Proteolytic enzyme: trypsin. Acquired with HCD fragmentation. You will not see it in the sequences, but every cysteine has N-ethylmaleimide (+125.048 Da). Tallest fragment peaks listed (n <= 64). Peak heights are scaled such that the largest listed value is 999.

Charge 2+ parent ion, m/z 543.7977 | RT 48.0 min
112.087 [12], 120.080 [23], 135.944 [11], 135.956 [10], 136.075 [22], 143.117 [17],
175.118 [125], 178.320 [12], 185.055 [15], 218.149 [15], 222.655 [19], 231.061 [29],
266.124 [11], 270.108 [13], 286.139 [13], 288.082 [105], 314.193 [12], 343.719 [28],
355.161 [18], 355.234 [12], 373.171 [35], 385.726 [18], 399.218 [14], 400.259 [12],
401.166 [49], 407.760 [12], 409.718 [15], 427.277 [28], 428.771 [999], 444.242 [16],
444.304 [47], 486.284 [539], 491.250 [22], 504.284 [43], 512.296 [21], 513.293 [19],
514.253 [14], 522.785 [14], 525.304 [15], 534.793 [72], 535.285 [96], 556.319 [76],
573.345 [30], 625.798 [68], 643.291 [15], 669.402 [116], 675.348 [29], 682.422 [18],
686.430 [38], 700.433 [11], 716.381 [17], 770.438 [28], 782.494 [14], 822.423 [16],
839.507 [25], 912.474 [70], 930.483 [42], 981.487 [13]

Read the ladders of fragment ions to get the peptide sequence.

The precursor ion (m/z 543.7977, charge 2+) has a neutral mass of 1085.581 Da.

Here is the y series, read from the C-terminus and starting from water plus a proton (19.018):
y1 175.118: +156.100 = R
y3 444.304: +269.186 = tentatively L/I + R, order unknown
y4 573.345: +129.041 = E
y5 686.430: +113.085 = L/I
What is left from the last y ion to MH+: 400.16 = residues left unassigned

With a proton (1.007) as the starting point, the b ladder from the N-terminus reads:
b2 231.061: +230.054 = perhaps D + D
b3 288.082: +57.021 = G
b4 401.166: +113.084 = L/I
b5 514.253: +113.087 = L/I
b6 643.291: +129.038 = E
b8 912.474: +269.183 = tentatively L/I + R, order unknown
Difference between MH+ less water and the last b ion: 156.10 = R

These singly charged ions give only part of the sequence: [230.054]GLLE[269.183]R. Any L could be I.

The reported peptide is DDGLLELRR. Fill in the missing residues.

230.054: DD, 230.054 by calculation
269.183: LR, 269.185 by calculation
Its calculated mass is 1085.583 Da, and the precursor gives 1085.581.

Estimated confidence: 0.99
Labelled peaks:
m/z 175.118: y1 +R
m/z 444.304: y3 +LR
m/z 573.345: y4 +E
m/z 686.430: y5 +L
m/z 343.719: y5++
m/z 400.259: y6++ +L
m/z 428.771: y7++ +G
m/z 486.284: y8++ +D
m/z 231.061: b2 +DD
m/z 288.082: b3 +G
m/z 401.166: b4 +L
m/z 514.253: b5 +L
m/z 643.291: b6 +E
m/z 912.474: b8 +LR
m/z 314.193: y2-NH3
m/z 427.277: y3-NH3
m/z 556.319: y4-NH3
m/z 669.402: y5-NH3
m/z 782.494: y6-NH3
m/z 839.507: y7-NH3
m/z 373.171: a4
m/z 534.793: prec-H2O++
m/z 535.285: prec-NH3++
m/z 286.139: int. DGL
m/z 112.087: R-NH3 immonium